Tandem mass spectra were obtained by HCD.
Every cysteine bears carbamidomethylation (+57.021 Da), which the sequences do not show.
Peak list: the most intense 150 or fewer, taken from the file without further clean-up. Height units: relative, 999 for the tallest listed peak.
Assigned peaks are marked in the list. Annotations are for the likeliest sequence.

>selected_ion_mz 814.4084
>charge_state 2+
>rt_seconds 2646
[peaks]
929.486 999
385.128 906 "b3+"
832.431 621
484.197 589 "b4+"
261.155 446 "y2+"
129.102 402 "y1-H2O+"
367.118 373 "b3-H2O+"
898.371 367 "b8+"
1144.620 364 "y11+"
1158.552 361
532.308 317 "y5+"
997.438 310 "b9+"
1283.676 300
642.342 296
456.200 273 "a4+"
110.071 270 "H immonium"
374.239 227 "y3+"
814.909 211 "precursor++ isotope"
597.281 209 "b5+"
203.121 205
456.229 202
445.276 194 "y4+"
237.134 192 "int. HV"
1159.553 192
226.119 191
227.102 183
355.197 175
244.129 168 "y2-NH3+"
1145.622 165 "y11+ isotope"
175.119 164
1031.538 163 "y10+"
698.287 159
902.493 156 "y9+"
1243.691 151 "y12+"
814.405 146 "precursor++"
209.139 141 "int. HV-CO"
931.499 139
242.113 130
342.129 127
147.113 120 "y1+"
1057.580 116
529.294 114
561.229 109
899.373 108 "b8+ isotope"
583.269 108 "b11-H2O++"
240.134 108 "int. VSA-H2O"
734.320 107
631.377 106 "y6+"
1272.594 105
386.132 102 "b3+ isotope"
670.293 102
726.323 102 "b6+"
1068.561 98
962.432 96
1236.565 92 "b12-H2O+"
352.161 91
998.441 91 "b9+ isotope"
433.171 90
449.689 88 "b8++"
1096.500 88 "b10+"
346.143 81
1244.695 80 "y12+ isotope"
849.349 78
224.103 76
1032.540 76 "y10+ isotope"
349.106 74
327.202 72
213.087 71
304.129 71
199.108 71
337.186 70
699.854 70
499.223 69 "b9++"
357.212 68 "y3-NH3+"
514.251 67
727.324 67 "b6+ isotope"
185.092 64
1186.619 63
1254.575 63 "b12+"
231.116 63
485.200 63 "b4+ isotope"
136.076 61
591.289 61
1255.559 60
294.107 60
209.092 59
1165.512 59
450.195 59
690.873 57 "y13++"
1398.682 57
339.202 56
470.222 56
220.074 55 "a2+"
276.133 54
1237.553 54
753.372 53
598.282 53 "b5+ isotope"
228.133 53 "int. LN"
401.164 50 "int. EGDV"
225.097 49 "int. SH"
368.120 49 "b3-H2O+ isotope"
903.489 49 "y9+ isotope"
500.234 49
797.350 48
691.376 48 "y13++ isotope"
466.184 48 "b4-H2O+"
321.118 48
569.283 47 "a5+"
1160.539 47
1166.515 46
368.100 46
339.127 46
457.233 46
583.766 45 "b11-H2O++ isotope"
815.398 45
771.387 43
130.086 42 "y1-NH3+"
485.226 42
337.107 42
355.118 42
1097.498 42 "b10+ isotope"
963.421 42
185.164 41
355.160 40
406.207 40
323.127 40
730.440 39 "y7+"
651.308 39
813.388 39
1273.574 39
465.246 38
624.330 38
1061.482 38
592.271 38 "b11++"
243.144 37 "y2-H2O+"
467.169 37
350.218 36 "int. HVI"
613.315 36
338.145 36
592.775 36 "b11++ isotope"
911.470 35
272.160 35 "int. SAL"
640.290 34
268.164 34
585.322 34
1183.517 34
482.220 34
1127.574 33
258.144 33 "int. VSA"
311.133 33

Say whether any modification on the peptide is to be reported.
Nope.

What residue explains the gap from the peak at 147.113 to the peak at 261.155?
They sit 114.042 apart, and that matches asparagine (N) (residue mass 114.043).

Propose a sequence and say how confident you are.
CSHVIEGDVVSALNK
Confidence: confident

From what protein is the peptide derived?
LIM and senescent cell antigen-like-containing domain protein 2 (LIMS2, Q7Z4I7), residues 260 to 274.

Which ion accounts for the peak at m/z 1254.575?
The peak at m/z 1254.575 belongs to b12+, i.e. the first 12 residues (CSHVIEGDVVSA), charge 1+.

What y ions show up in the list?
y1, y2, y3, y4, y5, y6, y7, y9, y10, y11, y12 and y13.

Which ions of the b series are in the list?
b3, b4, b5, b6, b8, b9, b10, b11 and b12.